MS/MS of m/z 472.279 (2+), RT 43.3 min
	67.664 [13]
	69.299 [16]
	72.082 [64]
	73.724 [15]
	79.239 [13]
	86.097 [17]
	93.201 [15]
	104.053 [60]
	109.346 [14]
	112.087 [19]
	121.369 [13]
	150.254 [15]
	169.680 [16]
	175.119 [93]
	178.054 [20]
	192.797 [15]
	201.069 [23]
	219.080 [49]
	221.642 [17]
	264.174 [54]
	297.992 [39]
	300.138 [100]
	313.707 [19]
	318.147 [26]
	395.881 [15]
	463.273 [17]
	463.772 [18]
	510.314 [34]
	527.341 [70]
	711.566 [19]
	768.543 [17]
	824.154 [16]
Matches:
1. MSVVPVRR, 90%
PTMs: none; Formula: C40H74N14O10S; Calculated monoisotopic mass: 942.5433 Da; Share of listed intensity explained: 68%; Bonds covered: 4 of 7; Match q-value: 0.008; From protein: Small ribosomal subunit protein uS5 (CHLRE_01g039250v5, A0A2K3E794); Species: Chlamydomonas reinhardtii; Neutral mass: 942.543 Da; Order not fixed by the main ion series: M1-S2, P5-R7
Ions assigned: b3-H2O (300.138), y1 (175.119), y4 (527.341), Imm-V (72.082), Imm-M (104.053), y4^2+ (264.174), b2 (219.080), y4-NH3 (510.314), b3 (318.147), b2-H2O (201.069), y5^2+ (313.707), Imm-R-NH3 (112.087), precursor-H2O^2+ iso1 (463.772), precursor-H2O^2+ (463.273)

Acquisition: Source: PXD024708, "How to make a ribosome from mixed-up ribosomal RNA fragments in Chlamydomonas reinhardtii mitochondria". Species: Chlamydomonas reinhardtii. The digest was prepared with trypsin. Run on Q Exactive.